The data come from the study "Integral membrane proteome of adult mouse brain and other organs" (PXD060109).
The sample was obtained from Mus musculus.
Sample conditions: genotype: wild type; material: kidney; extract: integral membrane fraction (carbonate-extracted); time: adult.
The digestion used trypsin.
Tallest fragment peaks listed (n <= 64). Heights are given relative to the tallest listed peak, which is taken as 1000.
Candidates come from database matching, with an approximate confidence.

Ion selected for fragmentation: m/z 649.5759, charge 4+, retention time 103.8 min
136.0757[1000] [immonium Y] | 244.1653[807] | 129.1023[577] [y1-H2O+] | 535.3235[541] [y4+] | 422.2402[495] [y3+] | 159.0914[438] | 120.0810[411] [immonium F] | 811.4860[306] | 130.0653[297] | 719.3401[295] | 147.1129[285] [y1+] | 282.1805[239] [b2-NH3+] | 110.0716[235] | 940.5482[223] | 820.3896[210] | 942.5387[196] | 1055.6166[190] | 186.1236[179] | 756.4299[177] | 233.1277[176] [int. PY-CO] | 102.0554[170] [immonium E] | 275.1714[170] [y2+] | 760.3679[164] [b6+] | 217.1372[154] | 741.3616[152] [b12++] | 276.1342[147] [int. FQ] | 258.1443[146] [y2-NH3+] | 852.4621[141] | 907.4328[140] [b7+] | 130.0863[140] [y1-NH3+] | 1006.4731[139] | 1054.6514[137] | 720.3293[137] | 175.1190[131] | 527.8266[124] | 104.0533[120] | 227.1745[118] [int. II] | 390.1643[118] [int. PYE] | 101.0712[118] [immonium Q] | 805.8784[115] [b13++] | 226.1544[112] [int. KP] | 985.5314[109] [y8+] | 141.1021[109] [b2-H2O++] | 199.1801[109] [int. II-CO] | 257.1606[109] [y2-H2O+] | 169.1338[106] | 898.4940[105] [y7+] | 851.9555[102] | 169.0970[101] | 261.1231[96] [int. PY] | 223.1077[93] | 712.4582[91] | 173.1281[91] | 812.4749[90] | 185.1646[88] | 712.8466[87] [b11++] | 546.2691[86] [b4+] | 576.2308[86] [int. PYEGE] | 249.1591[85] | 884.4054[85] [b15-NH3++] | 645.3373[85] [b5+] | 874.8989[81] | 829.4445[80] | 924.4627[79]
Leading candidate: LK(cam)SC(cam)VDFKPYEGESSYIIFQK (confidence 50%); else (cam)-LKSC(cam)VDFKPYEGESSYIIFQK (confidence 20%)
Too few site-determining ions to place the modification firmly.
Observed mass: 2594.274 Da